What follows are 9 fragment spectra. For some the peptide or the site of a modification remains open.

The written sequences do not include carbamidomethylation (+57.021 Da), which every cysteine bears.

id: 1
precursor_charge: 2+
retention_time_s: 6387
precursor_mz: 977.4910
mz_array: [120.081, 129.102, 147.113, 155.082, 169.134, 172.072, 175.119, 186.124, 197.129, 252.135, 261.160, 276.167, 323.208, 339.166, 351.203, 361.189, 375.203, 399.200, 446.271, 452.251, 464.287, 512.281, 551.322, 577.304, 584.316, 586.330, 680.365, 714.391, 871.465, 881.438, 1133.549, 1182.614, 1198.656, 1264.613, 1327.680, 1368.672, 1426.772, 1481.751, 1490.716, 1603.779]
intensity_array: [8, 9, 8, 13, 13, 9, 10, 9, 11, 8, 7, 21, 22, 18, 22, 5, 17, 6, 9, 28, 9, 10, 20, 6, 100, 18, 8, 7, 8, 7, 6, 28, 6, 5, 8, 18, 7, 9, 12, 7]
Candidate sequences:
1) PGPVIEEVNEEALMDAIK, fairly confident, 90%
Peak identities:
- 129.102: y1-H2O
- 147.113: y1
- 155.082: b2
- 252.135: b3
- 323.208: a4
- 351.203: b4
- 446.271: b5-H2O
- 464.287: b5
- 577.304: y5
- 1133.549: y10
- 1264.613: b12
- 1490.716: y13
- 1603.779: y14

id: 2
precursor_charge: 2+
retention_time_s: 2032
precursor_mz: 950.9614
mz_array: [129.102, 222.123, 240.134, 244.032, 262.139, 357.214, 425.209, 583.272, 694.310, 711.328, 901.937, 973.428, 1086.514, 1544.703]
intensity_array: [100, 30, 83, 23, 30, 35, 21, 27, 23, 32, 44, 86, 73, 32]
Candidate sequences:
1) EKVNNMVLFDQGTYDK, fairly confident, 90%
Peak identities:
- 129.102: y1-H2O
- 240.134: b2-H2O
- 262.139: y2
- 357.214: b3
- 425.209: y3
- 583.272: y5
- 694.310: y6-NH3
- 711.328: y6
- 973.428: y8
- 1086.514: y9
- 1544.703: y13

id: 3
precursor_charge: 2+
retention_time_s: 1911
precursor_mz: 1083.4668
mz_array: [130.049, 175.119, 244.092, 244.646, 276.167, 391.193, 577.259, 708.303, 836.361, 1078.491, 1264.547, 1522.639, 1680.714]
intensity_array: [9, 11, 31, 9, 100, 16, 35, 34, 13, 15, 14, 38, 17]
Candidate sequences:
1) GGEIEGTGSNGEELQMADDTR, confident, 99%
Peak identities:
- 175.119: y1
- 244.092: b3
- 276.167: y2
- 391.193: y3
- 577.259: y5
- 708.303: y6
- 836.361: y7
- 1078.491: y9
- 1264.547: y11
- 1522.639: y14
- 1680.714: y16

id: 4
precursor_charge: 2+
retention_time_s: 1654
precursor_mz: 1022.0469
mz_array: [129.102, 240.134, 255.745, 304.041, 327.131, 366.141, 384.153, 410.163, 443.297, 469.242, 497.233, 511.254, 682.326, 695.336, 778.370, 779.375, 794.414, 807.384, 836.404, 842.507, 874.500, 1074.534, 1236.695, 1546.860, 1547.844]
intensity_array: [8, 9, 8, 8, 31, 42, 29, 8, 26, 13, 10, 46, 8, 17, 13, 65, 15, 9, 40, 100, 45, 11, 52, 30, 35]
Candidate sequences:
1) GPGGDIPAAAPPAQTAEVPAKK, tentative, 60%
Peak identities:
- 129.102: y1-H2O
- 240.134: int PAA
- 327.131: int PGGD
- 366.141: b5-H2O
- 384.153: b5
- 443.297: y4
- 469.242: a6
- 497.233: b6
- 807.384: b10
- 1236.695: y12
- 1546.860: y16

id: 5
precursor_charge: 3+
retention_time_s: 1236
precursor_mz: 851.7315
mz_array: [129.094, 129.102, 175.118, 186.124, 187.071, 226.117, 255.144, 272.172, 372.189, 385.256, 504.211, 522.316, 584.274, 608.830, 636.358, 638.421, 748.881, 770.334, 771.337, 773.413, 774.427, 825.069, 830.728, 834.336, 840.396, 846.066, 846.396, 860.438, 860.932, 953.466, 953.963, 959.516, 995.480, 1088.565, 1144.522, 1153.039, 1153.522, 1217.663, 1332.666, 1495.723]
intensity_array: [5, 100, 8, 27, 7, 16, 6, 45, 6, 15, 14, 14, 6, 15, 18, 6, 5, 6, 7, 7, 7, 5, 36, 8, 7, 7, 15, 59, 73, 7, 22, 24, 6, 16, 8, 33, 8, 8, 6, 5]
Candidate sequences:
1) GKGEEM(+15.99)GEPQYDKEVSHNHLPR, confident, 99%
Peak identities:
- 175.118: y1
- 186.124: b2
- 187.071: int GE
- 226.117: b3-NH3
- 255.144: y2-NH3
- 272.172: y2
- 372.189: b4
- 385.256: y3
- 504.211: int PQYD
- 522.316: y4
- 608.830: y10++
- 636.358: y5
- 770.334: b8-CH4SO
- 773.413: y6
- 834.336: b8
- 846.066: precursor-NH3+++
- 846.396: precursor-NH3+++ 13C
- 860.438: y7
- 953.466: y16++
- 959.516: y8
- 1088.565: y9

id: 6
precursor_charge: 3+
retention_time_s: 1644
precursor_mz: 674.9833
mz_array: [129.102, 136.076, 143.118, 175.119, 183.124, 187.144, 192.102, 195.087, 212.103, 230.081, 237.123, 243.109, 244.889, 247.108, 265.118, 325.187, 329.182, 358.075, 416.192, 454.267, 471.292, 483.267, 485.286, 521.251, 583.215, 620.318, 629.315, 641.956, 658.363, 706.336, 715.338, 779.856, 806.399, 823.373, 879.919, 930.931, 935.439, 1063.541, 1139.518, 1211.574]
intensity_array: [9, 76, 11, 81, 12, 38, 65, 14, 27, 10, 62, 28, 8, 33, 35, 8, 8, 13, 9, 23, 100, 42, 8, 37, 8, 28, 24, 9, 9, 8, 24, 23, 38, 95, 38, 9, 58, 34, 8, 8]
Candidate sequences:
1) YTISEGDGHKEWVSCVR, confident, 99%
Peak identities:
- 136.076: immonium Y
- 175.119: y1
- 195.087: int GH
- 237.123: a2
- 247.108: b2-H2O
- 265.118: b2
- 521.251: y4
- 620.318: y5
- 629.315: y10++
- 706.336: y12-H2O++
- 715.338: y12++
- 779.856: y13++
- 806.399: y6
- 823.373: y14++
- 879.919: y15++
- 935.439: y7
- 1063.541: y8

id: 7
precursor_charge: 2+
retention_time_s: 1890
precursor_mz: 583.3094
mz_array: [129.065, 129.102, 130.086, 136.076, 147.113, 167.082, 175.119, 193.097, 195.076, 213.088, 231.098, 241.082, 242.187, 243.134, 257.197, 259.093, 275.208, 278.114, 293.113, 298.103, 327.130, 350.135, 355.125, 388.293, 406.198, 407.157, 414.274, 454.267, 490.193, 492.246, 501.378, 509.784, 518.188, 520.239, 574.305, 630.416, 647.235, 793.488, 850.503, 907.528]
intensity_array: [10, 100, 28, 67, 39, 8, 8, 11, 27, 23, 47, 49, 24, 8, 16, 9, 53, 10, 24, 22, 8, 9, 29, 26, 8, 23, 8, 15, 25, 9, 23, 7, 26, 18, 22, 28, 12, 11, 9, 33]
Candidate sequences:
1) EEGGYEIIKK, confident, 99%
Peak identities:
- 129.102: y1-H2O
- 130.086: y1-NH3
- 136.076: immonium Y
- 147.113: y1
- 231.098: a2
- 241.082: b2-H2O
- 242.187: int IK
- 243.134: int EI
- 257.197: y2-H2O
- 259.093: b2
- 275.208: y2
- 278.114: int GGY
- 293.113: int YE
- 298.103: b3-H2O
- 350.135: int GYE
- 355.125: b4-H2O
- 388.293: y3
- 406.198: int YEI
- 407.157: int EGGY
- 454.267: y8++
- 501.378: y4
- 509.784: y9-H2O++
- 518.188: b5-H2O
- 574.305: precursor-H2O++
- 630.416: y5
- 647.235: b6-H2O
- 793.488: y6
- 850.503: y7
- 907.528: y8

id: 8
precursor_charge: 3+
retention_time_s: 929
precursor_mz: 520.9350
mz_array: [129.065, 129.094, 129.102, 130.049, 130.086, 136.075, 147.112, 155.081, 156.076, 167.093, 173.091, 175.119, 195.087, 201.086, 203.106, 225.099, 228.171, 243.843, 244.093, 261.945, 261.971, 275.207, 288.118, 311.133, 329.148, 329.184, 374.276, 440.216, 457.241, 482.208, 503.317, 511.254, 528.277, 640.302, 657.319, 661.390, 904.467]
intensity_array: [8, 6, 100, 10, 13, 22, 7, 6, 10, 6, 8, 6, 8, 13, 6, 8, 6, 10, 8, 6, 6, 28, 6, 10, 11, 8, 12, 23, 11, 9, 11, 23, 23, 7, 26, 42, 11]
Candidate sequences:
1) KAEQAENEGTEVKK, confident, 99%
Peak identities:
- 129.102: y1-H2O
- 130.086: y1-NH3
- 147.112: y1
- 173.091: int AE-CO
- 201.086: int AE
- 228.171: int VK
- 244.093: int EN
- 275.207: y2
- 288.118: int EGT
- 311.133: int AEQ-H2O
- 329.148: int AEQ
- 329.184: b3
- 374.276: y3
- 440.216: b4-NH3
- 457.241: b4
- 503.317: y4
- 511.254: b5-NH3
- 528.277: b5
- 640.302: b6-NH3
- 657.319: b6
- 661.390: y6
- 904.467: y8

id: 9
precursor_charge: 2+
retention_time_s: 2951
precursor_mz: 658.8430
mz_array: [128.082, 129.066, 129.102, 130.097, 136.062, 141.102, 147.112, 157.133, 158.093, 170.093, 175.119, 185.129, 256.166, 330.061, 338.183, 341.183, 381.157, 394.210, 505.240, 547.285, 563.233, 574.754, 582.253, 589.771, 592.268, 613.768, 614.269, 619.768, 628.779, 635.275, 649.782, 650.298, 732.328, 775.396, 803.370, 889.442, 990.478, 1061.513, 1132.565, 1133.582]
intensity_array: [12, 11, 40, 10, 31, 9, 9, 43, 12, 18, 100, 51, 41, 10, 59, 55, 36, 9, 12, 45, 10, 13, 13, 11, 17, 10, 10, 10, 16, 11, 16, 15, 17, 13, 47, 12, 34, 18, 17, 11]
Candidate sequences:
1) ALAATNDISGVER, confident, 99%
Peak identities:
- 157.133: a2
- 158.093: y1-NH3
- 175.119: y1
- 185.129: b2
- 256.166: b3
- 547.285: y5
- 775.396: y7
- 889.442: y8
- 990.478: y9
- 1132.565: y11

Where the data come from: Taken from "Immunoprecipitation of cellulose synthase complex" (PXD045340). Sample source (organism): Arabidopsis thaliana. Sample details: material: seedlings; genotype: expressing LTi6b-GFP; treatment: control bait LTi6b-GFP; time: 10 days old; extract: GFP-Trap immunoprecipitation, on-bead trypsin digest. The digest was prepared with trypsin. The measurements used Q Exactive as the mass spectrometer and HCD for fragmentation.